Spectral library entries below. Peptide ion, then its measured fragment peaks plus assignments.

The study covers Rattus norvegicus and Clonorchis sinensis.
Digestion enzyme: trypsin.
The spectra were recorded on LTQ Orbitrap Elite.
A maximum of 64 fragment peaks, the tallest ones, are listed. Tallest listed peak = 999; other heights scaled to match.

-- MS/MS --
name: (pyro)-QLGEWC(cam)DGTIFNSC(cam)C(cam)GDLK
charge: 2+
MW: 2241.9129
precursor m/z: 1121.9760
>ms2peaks
101.072|135 imm. Q
102.056|206 imm. E
110.072|243
120.082|298 imm. F
129.103|399 y1-H2O
130.050|57
130.066|121
130.087|130 y1-NH3
132.081|93
133.044|118 imm. C(cam)
136.077|212
147.114|279 y1
159.078|78
159.093|999 imm. W
167.082|72
173.130|74
175.120|218
183.150|96
185.093|106
187.073|604
187.088|101
193.098|67
197.129|179 a2
199.109|82
201.123|74
212.104|83
213.088|127
215.140|88
216.098|68
217.135|68
225.124|100 b2
227.104|109
228.136|88
242.152|78
254.151|110 a3
258.093|89
260.197|264 y2
276.065|95
333.089|376 C(cam)DG internal
354.143|79
375.232|56
383.195|79 a4
390.169|89
396.193|71
411.191|148 b4
416.124|87
432.247|114 y4
485.231|80
493.117|115 C(cam)C(cam)GD internal
580.150|75
592.282|86 y5
595.283|74
597.271|207 b5
752.310|109 y6
839.347|115 y7
913.529|88
953.378|92 y8
1100.448|91 y9
1200.613|110
1299.669|95
1413.777|86
1551.069|70
1656.325|77
1670.786|77
Posterior probability: 99%